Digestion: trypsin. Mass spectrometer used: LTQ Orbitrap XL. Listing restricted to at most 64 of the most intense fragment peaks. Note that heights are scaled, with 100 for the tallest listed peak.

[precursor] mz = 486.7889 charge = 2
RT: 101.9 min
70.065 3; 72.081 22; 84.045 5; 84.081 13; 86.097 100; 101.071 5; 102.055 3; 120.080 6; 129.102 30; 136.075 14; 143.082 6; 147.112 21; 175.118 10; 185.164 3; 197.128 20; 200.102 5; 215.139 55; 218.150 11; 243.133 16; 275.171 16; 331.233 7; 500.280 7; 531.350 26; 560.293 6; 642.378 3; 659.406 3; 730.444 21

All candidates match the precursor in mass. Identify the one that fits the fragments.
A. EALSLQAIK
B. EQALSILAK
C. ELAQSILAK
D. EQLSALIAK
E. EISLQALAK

Choose C, ELAQSILAK. The b and y ion matches total 3 for A, 4 for B, 7 for C, 3 for D and 5 for E.

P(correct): 0.99
Annotation: y1 at 147.112; y2 at 218.150; y3 at 331.233; y5 at 531.350; y6 at 659.406; y7 at 730.444; b2 at 243.133; y1-18 at 129.102; y6-17 at 642.378; a1 at 102.055; a2 at 215.139; int. AQ at 200.102; imm E-18 at 84.045; imm K-17 at 84.081; imm L/I at 86.097; imm Q at 101.071